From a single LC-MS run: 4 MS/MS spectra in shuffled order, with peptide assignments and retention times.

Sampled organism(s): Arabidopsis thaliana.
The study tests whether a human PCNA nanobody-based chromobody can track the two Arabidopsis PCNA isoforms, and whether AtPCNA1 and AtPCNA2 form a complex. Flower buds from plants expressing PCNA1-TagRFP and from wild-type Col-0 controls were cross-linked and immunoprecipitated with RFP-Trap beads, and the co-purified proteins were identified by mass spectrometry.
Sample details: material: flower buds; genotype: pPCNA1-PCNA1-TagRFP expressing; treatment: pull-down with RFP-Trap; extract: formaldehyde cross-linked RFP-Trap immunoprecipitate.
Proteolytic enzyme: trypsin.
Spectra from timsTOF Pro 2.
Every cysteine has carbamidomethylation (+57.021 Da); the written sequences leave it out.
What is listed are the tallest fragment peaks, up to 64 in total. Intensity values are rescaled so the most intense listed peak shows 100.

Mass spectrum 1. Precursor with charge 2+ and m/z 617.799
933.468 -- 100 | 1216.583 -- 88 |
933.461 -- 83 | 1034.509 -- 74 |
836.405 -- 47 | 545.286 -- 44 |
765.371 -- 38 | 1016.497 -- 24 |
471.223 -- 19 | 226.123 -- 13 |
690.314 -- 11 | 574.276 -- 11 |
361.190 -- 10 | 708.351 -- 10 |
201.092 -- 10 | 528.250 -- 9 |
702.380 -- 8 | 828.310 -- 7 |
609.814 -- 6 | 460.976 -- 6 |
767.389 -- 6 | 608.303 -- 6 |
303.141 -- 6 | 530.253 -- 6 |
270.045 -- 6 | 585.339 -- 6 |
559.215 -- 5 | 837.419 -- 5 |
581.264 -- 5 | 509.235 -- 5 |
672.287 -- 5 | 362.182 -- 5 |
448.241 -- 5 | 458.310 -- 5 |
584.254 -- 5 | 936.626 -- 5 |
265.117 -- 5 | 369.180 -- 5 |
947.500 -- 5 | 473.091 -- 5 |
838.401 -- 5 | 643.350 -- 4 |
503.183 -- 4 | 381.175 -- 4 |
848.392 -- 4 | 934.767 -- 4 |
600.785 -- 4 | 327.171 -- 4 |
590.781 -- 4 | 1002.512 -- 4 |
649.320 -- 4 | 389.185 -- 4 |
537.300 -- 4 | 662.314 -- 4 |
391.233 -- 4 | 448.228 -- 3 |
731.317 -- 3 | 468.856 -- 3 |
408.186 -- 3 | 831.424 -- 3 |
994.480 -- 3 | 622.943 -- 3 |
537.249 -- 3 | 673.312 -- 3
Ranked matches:
- AETPAGYPCIR: 0.99
Annotated peaks:
381.175: b_4-H2O
389.185: internal PAGY
509.235: b_6-H2O
545.286: y_4
662.314: a_7
690.314: b_7
708.351: y_5
765.371: y_6
836.405: y_7
933.461: y_8
1016.497: y_9-H2O
1034.509: y_9
Eluted at 24.2 min

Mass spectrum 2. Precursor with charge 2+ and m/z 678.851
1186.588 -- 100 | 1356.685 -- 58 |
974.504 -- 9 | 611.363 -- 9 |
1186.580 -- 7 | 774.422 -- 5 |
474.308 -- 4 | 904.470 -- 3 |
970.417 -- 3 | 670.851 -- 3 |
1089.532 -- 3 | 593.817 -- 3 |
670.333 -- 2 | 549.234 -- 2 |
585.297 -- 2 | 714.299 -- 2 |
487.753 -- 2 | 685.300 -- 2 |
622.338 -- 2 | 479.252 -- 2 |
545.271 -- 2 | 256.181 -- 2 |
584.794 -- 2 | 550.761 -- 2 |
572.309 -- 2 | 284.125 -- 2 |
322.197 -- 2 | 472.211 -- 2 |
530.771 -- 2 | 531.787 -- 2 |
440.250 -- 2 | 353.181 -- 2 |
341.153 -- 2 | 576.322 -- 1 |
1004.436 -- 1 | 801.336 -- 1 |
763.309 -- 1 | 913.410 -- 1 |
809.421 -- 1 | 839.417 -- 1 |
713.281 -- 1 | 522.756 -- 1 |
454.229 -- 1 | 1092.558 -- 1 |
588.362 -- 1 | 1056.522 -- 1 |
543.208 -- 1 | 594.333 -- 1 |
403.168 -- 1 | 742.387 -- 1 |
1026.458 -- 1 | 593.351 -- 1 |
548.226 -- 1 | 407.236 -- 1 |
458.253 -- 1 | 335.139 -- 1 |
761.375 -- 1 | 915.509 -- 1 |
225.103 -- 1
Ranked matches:
- GIPDAEYHSIVR: 0.99
Annotated peaks:
284.125: internal PDA
454.229: b_5
474.308: y_4
479.252: y_8-NH3 2+
487.753: y_8 2+
545.271: y_9 2+
584.794: y_10-H2O 2+
585.297: y_10-H2O 2+ 13C
593.351: y_5-H2O
594.333: y_5-NH3
611.363: y_5
670.333: precursor-NH3 2+
774.422: y_6
970.417: b_9
974.504: y_8
1089.532: y_9
1186.588: y_10
1356.685: precursor
Eluted at 28.9 min

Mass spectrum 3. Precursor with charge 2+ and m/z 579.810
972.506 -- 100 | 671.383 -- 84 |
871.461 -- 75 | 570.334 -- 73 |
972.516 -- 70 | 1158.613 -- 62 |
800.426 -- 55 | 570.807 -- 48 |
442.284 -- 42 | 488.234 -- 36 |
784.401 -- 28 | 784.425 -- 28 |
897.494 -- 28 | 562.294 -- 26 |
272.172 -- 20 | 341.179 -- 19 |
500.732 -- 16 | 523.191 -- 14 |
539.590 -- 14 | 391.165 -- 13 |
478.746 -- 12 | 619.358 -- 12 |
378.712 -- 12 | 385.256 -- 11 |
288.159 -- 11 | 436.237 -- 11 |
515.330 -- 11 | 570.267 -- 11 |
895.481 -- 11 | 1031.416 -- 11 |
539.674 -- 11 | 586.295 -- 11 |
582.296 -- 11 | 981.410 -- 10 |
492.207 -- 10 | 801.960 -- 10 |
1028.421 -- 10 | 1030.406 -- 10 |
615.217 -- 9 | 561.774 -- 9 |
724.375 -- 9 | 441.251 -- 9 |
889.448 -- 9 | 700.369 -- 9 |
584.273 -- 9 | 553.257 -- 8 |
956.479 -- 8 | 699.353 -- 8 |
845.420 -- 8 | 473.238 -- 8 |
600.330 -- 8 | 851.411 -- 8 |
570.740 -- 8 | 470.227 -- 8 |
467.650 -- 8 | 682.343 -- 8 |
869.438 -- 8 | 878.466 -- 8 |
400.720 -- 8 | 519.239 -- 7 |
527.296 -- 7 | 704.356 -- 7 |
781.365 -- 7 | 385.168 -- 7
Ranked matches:
- SVTAETQGLPR: 0.99
Annotated peaks:
272.172: y_2
288.159: b_3
341.179: b_4-H2O
385.256: y_3
400.720: y_7 2+
436.237: y_8 2+
442.284: y_4
470.227: b_5-H2O
488.234: b_5
527.296: y_10-H2O 2+
570.334: y_5
570.807: precursor-H2O 2+
671.383: y_6
800.426: y_7
869.438: b_9-H2O
871.461: y_8
972.506: y_9
1158.613: precursor
Eluted at 19.4 min

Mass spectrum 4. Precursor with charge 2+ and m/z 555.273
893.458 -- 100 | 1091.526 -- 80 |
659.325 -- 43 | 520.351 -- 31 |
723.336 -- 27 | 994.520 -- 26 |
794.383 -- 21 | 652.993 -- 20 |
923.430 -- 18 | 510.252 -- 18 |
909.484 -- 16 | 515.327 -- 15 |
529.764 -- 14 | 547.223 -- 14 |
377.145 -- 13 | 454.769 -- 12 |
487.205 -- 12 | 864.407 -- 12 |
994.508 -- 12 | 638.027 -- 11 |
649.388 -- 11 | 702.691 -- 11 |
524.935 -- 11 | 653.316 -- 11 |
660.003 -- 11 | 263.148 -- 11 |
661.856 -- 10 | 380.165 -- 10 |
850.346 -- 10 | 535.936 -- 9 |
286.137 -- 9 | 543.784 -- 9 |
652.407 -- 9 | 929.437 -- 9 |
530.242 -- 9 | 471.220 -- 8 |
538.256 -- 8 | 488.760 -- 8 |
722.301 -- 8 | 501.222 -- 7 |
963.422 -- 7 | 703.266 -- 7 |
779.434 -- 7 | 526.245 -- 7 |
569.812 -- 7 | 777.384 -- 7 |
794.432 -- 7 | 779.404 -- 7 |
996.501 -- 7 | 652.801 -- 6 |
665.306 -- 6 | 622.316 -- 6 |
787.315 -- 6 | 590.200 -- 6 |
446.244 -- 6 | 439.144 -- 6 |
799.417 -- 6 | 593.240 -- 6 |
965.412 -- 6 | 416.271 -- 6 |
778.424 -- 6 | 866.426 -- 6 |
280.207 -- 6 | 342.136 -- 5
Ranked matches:
- N[Deamidated]TDEEIFIK: 0.98
Annotated peaks:
487.205: internal DEEI
488.760: y_8-H2O 2+
520.351: y_4
590.200: b_5
649.388: y_5
703.266: b_6
778.424: y_6
850.346: b_7
893.458: y_7
963.422: b_8
994.508: y_8
Eluted at 40.1 min